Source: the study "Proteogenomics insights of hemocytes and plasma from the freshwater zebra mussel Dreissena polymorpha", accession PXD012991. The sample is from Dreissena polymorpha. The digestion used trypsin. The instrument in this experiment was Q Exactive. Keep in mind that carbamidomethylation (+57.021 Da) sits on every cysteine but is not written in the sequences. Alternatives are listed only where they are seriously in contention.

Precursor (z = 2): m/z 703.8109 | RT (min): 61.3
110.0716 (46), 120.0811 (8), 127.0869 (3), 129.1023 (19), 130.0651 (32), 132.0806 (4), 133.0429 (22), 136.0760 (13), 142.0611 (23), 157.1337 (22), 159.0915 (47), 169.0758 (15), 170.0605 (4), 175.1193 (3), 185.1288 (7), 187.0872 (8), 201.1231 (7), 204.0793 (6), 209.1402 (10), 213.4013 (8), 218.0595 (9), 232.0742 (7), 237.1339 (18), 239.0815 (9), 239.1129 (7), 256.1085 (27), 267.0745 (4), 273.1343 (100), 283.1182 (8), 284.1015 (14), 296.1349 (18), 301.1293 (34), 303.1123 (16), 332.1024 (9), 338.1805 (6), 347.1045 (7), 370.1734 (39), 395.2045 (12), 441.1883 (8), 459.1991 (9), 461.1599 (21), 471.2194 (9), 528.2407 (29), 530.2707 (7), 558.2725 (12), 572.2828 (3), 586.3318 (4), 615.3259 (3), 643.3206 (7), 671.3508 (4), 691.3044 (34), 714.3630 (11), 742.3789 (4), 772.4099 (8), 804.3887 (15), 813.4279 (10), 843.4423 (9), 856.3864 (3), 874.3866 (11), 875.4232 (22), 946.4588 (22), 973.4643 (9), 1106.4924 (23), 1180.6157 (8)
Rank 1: NWCAALYGTHVD
How sure: near certain
Alternatives: none
Formula: C62H87N17O19S; Precursor error: -0.9 ppm; Bond coverage: 8 of 11; Protein's organism: Dreissena polymorpha; Observed mass: 1405.607 Da; Order not fixed by the main ion series: N1-W2, H10-D12
Assignments: imm(H) 110.07, imm(C(cam)) 133.04, imm(Y) 136.08, AL-CO internal 157.13, imm(W) 159.09, AL internal 185.13, CA-CO internal 204.08, HV-CO internal 209.14, CA internal 232.07, HV internal 237.13, TH internal 239.11, a2 273.13, b2-H2O 283.12, b2-NH3 284.10, GTH internal 296.13, b2 301.13, CAA internal 303.11, THV internal 338.18, y3 370.17, GTHV internal 395.20, YGTH internal 459.20, b3 461.16, y4 471.22, y5 528.24, y6 691.30, y7 804.39, y8 875.42, y9 946.46, y10 1106.49